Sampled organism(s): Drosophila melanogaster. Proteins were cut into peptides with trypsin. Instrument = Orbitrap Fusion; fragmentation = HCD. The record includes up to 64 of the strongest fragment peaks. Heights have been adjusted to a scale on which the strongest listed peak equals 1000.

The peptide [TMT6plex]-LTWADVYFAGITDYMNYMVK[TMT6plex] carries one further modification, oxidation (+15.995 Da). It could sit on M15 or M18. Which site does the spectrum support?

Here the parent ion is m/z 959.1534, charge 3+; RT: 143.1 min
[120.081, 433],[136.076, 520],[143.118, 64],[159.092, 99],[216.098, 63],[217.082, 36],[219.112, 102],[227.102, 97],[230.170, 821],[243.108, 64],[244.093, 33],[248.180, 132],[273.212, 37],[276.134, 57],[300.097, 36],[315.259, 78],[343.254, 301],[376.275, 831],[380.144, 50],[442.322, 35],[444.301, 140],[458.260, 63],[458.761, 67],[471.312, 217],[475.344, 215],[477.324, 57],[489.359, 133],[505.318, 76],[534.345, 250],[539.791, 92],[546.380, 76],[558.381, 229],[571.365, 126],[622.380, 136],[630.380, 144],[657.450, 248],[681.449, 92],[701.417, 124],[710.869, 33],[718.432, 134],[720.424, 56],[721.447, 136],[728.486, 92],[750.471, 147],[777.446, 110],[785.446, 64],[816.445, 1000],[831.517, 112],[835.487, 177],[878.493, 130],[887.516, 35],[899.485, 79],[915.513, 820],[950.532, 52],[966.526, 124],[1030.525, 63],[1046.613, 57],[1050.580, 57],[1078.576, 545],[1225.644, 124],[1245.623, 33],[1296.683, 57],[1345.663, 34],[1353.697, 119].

The ions y3 at 622.380, y4 at 785.446 and y5 at 899.485 fit M18 and not M15. Position of the modification: M18. Written out: [TMT6plex]-LTWADVYFAGITDYMNYM[Oxidation]VK[TMT6plex].

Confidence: near certain
Ions assigned: 120.081 [Imm-F], 136.076 [Imm-Y], 159.092 [Imm-W], 217.082 [TD internal], 219.112 [FA internal], 230.170 [intact tag], 276.134 [FAG internal], 315.259 [a1], 343.254 [b1], 376.275 [y1], 380.144 [TDY internal], 444.301 [b2], 475.344 [y2], 558.381 [y3-CH4SO], 622.380 [y3], 630.380 [b3], 701.417 [b4], 721.447 [y4-CH4SO], 785.446 [y4], 816.445 [b5], 835.487 [y5-CH4SO], 887.516 [a6], 899.485 [y5], 915.513 [b6], 966.526 [y6-CH4SO], 1030.525 [y6], 1050.580 [a7], 1078.576 [b7], 1225.644 [b8], 1296.683 [b9], 1345.663 [y9-CH4SO], 1353.697 [b10]